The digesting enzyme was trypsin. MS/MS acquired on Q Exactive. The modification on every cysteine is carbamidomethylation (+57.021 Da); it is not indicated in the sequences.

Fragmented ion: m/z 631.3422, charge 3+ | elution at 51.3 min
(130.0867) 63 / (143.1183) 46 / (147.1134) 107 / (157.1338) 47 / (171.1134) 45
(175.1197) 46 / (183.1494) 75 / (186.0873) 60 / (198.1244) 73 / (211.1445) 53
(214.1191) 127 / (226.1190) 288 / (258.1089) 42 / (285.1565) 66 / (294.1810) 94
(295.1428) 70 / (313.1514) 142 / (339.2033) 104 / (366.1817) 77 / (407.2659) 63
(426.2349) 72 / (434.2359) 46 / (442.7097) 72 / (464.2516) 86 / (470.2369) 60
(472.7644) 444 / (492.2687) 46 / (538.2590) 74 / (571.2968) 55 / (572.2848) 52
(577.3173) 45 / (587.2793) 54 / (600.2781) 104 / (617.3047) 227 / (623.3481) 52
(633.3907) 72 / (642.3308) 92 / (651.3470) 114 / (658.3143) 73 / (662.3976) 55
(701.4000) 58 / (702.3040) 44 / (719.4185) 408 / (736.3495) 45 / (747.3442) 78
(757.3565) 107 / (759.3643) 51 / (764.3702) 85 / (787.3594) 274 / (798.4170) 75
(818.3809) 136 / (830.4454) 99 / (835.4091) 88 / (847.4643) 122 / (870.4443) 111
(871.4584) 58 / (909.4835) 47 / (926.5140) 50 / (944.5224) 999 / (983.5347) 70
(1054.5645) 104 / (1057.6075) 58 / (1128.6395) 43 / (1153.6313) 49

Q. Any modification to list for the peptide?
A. No, none to report.

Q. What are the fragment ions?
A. 147.1134 is y1; 294.1810 is y2; 407.2659 is y3; 719.4185 is y6; 847.4643 is y7; 944.5224 is y8; 472.7644 is y8^2; 1057.6075 is y9; 1128.6395 is y10; 214.1191 is b2; 285.1565 is b3; 470.2369 is b5; 617.3047 is b6; 764.3702 is b7; 835.4091 is b8; 130.0867 is y1-17; 701.4000 is y6-18; 830.4454 is y7-17; 926.5140 is y8-18; 464.2516 is y8-17^2; 600.2781 is b6-17; 747.3442 is b7-17; 818.3809 is b8-17; 183.1494 is int LP-28; 186.0873 is int NA; 198.1244 is int PQ-28; 211.1445 is int LP; 226.1190 is int PQ; 295.1428 is int FF; 313.1514 is int PQS; 339.2033 is int LPQ; 366.1817 is int FFA; 426.2349 is int LPQS; 538.2590 is int PQSPQ; 651.3470 is int PQSPQL

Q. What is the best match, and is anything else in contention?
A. VNAGQFFALPQSPQLFK
Confidence: 98%

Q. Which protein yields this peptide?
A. Aspartate--tRNA(Asp/Asn) ligase (aspS, A0AA88Z7L7, Burkholderia cepacia), residues 185 to 201 (not unique: other genes encoding it, 1).

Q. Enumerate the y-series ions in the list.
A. y1, y2, y3, y6, y7, y8, y9 and y10.

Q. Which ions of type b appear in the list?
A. b2, b3, b5, b6, b7 and b8.